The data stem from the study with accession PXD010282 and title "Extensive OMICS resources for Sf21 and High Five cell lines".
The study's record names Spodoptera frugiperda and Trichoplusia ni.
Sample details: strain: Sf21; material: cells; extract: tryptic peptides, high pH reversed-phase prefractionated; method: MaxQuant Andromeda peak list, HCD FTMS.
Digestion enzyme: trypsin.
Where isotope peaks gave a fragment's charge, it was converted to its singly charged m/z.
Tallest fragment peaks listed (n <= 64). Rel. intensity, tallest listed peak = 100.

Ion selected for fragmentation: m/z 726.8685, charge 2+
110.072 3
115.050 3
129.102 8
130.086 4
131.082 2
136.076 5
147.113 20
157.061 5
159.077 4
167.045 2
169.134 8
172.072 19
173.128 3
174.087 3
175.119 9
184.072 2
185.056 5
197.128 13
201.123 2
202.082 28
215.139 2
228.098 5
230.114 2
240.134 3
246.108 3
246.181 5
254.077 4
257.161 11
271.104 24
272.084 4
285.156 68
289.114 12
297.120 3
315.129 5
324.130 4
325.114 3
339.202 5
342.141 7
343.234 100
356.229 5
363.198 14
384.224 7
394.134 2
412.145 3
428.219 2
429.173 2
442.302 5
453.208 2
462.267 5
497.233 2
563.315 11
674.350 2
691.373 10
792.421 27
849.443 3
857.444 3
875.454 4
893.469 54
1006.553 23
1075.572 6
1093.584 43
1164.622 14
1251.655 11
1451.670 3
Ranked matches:
* SNSASLTTQTVSTR | secure, 99%
Modifications: none
Precursor mass error: +0.6 ppm
Intensity explained: 52%
Cleavages seen: 11 of 13
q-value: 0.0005
Neutral mass: 1451.722 Da
Order not shown by the fragments: S1-N2, S12-T13
Peak assignments:
893.469	y8
1093.584	y10
202.082	b2
792.421	y7
271.104	b3-H2O
1006.553	y9
1164.622	y11
363.198	y3
197.128	int(LT-H2O)
289.114	b3
1251.655	y12
563.315	y5
691.373	y6
175.119	y1
342.141	b4-H2O
1075.572	y10-H2O
185.056	b2-NH3
228.098	int(SAS-H2O)
462.267	y4
159.077	int(SA)
875.454	y8-H2O
246.108	int(SAS)
174.087	a2
173.128	int(SL-CO)
429.173	b5-H2O
674.350	y6-NH3
201.123	int(SL)
184.072	b2-H2O
215.139	int(LT)
131.082	int(SA-CO)
230.114	int(TQ)